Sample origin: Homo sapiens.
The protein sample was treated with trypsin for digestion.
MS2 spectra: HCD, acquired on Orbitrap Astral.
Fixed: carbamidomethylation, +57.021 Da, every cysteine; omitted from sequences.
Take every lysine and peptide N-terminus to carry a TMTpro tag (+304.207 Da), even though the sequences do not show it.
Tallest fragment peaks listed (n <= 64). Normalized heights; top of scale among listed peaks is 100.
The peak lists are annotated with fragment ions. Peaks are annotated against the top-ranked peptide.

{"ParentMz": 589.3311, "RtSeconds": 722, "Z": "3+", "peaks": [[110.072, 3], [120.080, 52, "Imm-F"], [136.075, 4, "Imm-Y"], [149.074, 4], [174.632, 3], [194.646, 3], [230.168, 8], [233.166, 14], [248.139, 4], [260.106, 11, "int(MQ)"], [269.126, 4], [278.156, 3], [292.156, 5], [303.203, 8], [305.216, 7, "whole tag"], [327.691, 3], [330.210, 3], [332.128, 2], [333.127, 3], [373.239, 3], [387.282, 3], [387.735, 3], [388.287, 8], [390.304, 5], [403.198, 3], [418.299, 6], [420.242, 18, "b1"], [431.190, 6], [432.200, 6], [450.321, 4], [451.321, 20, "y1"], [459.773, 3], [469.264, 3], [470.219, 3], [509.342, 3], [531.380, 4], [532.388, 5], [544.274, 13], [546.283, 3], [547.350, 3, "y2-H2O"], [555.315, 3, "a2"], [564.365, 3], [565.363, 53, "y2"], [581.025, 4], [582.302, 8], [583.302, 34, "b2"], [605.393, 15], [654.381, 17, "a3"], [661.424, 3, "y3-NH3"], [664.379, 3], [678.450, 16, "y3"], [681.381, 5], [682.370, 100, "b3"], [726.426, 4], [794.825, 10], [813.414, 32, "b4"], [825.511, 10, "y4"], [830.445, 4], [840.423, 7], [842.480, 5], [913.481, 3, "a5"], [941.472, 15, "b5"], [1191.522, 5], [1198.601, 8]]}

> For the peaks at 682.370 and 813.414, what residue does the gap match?
The peaks are 131.044 apart, matching methionine (M) with residue mass 131.040.

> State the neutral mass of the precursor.
1764.971 Da, from (m/z − 1.00728) × 3.

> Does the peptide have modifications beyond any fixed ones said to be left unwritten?
No, none to report.

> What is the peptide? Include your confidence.
DYVMQFLNK
Probability correct: 99%

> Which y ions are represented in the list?
y1, y2, y3 and y4.